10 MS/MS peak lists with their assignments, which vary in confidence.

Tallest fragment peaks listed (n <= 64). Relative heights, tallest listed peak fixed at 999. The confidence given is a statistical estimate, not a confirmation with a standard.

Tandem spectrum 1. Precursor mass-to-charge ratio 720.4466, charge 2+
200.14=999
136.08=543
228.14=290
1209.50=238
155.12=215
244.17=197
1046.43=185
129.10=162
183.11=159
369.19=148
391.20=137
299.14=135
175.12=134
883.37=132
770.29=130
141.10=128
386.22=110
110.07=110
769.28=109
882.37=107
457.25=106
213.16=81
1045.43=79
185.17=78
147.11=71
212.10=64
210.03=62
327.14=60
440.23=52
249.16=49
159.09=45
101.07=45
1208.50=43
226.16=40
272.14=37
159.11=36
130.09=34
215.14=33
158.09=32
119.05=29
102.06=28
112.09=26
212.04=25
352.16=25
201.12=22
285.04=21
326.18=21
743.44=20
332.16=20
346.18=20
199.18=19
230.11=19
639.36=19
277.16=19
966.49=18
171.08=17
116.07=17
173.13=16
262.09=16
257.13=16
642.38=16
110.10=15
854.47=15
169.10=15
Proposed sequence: VLIQTKATDILPK (prob. 90%)
Mods: none; Formula: C66H118N16O19; Share of listed intensity explained: 12%; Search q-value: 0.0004; Organism: Homo sapiens; Observed mass: 1438.879 Da; Order not shown by the fragments: V1-L2, I3-L11
Assigned peaks:
y1: 147.11
y2: 244.17
b2: 213.16
y1-H2O: 129.10
y1-NH3: 130.09
y2-H2O: 226.16
a2: 185.17
Q immonium: 101.07

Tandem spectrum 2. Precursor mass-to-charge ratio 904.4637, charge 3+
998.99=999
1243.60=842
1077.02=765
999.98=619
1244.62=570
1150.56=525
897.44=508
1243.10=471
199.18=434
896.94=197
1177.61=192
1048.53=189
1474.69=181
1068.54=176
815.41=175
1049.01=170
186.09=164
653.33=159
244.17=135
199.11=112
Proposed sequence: IIGQFGVGFYSAFMVADRVEVYSR (prob. 90%)
Mods: none; Formula: C126H187N31O34S; Share of listed intensity explained: 65%; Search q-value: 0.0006; Organism: Homo sapiens; Observed mass: 2710.369 Da; Order not shown by the fragments: G3-Q4, G8-F9, S11-V19, E20-R24
Assigned peaks:
y5: 653.33
y14(2+): 815.41
y15(2+): 896.94
y17(2+): 998.99
y18(2+): 1048.53
y19(2+): 1077.02
y20(2+): 1150.56
y22(2+): 1243.10
a2: 199.18
internal GQ: 186.09
y22(2+) M+1: 1243.60

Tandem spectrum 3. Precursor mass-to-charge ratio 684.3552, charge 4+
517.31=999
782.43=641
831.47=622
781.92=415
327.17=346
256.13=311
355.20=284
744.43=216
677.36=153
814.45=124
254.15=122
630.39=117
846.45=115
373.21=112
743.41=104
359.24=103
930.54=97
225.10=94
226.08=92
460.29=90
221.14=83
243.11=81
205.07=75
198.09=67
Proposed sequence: GTITIQDTGIGM[Oxidation]TQEELVSNLGTIAR (prob. 90%)
Mods: oxidation on M12; Formula: C114H196N32O43S; Share of listed intensity explained: 54%; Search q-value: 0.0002; Organism: Homo sapiens; Observed mass: 2733.392 Da; Order not shown by the fragments: G1-T4, I5-L17, I24-R26
Assigned peaks:
y3: 359.24
y4: 460.29
y5: 517.31
y6: 630.39
y7: 744.43
y8: 831.47
y9: 930.54
b4: 373.21
y8-NH3: 814.45
b3-H2O: 254.15
b4-H2O: 355.20
internal GM[Oxidation]: 205.07

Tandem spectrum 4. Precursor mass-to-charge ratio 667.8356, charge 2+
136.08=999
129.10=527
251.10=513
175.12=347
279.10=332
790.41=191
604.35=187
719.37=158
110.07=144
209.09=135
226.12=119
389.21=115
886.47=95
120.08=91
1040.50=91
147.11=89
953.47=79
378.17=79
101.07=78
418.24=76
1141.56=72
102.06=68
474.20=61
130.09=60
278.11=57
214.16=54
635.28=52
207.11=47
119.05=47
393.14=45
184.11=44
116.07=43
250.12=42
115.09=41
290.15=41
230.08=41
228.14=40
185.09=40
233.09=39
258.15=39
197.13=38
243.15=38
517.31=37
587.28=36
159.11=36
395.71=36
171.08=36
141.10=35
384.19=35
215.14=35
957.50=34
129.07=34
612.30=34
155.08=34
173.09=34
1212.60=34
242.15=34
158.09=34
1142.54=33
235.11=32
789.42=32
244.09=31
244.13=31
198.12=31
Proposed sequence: DYVAPTANLDQK (prob. 90%)
Mods: none; Formula: C58H91N15O21; Share of listed intensity explained: 47%; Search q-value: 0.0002; Organism: Homo sapiens; Observed mass: 1333.657 Da; Order not shown by the fragments: D1-Y2, T6-Q11
Assigned peaks:
y1: 147.11
y7: 789.42
y8: 886.47
y9: 957.50
b2: 279.10
b3: 378.17
y1-H2O: 129.10
y1-NH3: 130.09
y2-NH3: 258.15
a2: 251.10
internal PTAN: 384.19
internal PTANLD: 612.30
Q immonium: 101.07
Y immonium: 136.08

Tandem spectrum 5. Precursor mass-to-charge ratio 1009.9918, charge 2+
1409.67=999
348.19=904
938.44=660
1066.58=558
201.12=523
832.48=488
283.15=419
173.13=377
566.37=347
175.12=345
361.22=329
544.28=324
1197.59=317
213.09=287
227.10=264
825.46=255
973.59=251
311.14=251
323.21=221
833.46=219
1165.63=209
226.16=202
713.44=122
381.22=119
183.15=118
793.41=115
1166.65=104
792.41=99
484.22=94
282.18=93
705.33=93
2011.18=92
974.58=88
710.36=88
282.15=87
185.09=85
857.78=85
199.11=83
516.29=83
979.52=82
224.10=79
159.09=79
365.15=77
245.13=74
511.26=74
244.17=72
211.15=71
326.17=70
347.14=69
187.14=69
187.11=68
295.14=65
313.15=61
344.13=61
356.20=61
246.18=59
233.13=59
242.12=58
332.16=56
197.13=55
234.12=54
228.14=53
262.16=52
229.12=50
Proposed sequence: SIFYVPDMKPSMFDVSR (prob. 99%)
Mods: none; Formula: C92H139N21O26S2; Share of listed intensity explained: 39%; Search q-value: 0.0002; Organism: Homo sapiens; Observed mass: 2017.969 Da; Order not shown by the fragments: S1-I2, P6-D7, M8-K9, P10-D14
Assigned peaks:
y1: 175.12
y2: 262.16
y3: 361.22
y8: 938.44
y10: 1197.59
y12: 1409.67
y12(2+): 705.33
b2: 201.12
b3: 348.19
b4: 511.26
y2-NH3: 245.13
a2: 173.13

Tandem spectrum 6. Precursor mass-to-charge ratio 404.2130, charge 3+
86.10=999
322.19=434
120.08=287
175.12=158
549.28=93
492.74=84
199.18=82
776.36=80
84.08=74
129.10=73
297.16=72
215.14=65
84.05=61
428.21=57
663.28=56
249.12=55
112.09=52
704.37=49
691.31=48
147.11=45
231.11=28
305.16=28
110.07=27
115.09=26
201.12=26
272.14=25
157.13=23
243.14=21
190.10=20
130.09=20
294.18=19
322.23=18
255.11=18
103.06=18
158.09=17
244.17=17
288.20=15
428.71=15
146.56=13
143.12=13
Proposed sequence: ILEFDRDFR (prob. 99%)
Mods: none; Formula: C55H83N15O16; Share of listed intensity explained: 78%; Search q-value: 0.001; Organism: Homo sapiens; Observed mass: 1209.617 Da; Order not shown by the fragments: F4-D5, R6-D7
Assigned peaks:
y1: 175.12
y2: 322.19
y4(2+): 297.16
y6(2+): 428.21
y7(2+): 492.74
y8(2+): 549.28
y1-NH3: 158.09
y2-NH3: 305.16
y5-NH3: 691.31
a2: 199.18
internal LE-CO: 215.14
internal LE: 243.14
internal DR: 272.14
E-H2O immonium: 84.05
L/I immonium: 86.10
R-NH3 immonium: 112.09
F immonium: 120.08

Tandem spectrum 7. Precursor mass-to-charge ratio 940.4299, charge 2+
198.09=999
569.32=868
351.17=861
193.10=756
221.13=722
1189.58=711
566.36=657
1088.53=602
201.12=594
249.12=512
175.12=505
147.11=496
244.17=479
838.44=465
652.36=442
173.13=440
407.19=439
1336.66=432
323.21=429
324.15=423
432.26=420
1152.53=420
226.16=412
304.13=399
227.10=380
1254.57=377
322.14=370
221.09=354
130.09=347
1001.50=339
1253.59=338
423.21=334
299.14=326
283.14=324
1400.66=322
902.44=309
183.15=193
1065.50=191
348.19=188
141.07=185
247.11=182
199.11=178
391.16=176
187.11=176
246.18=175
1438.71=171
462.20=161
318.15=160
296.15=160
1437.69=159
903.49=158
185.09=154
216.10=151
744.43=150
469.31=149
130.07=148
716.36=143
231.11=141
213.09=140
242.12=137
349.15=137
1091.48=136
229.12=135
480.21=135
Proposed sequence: ASGYTFTSYWM[Oxidation]HWVK (prob. 99%)
Mods: oxidation on M11; Formula: C90H118N20O23S; Share of listed intensity explained: 43%; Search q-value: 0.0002; Observed mass: 1878.845 Da; Order not shown by the fragments: A1-G3, Y4-T5, F6-T7
Assigned peaks:
y1: 147.11
y2: 246.18
y3: 432.26
y4: 569.32
y5: 716.36
y6: 902.44
y7: 1065.50
y8: 1152.53
y10: 1400.66
b3: 216.10
b5: 480.21
y1-NH3: 130.09
y5-CH4SO: 652.36
y6-CH4SO: 838.44
y7-CH4SO: 1001.50
y8-CH4SO: 1088.53
y9-CH4SO: 1189.58
y10-CH4SO: 1336.66
b2-H2O: 141.07
b3-H2O: 198.09
b5-H2O: 462.20
internal GYT-H2O: 304.13
internal GYT: 322.14
internal HWV: 423.21

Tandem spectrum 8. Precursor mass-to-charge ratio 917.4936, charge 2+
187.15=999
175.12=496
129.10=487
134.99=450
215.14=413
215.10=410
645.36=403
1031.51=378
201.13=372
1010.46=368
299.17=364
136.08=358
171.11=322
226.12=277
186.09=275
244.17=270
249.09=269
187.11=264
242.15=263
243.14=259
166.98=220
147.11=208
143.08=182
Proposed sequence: not identified
Observed mass: 1832.973 Da

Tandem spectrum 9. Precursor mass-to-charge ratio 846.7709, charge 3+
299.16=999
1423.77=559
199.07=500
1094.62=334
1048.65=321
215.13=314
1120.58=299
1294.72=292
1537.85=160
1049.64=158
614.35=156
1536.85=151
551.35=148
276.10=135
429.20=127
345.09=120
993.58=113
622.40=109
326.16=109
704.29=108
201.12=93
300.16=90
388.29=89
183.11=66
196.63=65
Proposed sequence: unknown
Observed mass: 2537.291 Da

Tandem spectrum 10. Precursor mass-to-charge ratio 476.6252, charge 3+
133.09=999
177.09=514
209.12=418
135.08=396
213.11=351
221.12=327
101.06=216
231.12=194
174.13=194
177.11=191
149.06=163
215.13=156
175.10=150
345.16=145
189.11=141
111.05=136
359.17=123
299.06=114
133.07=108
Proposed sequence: no confident match
Observed mass: 1426.854 Da

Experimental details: Taxon: Homo sapiens. Experimental condition: strain: HEK293T; material: mitochondrial lysate pull-down; treatment: bait: TRAP1 wild type. Digestion was done with trypsin. Precursors were fragmented using HCD; instrument: Q Exactive.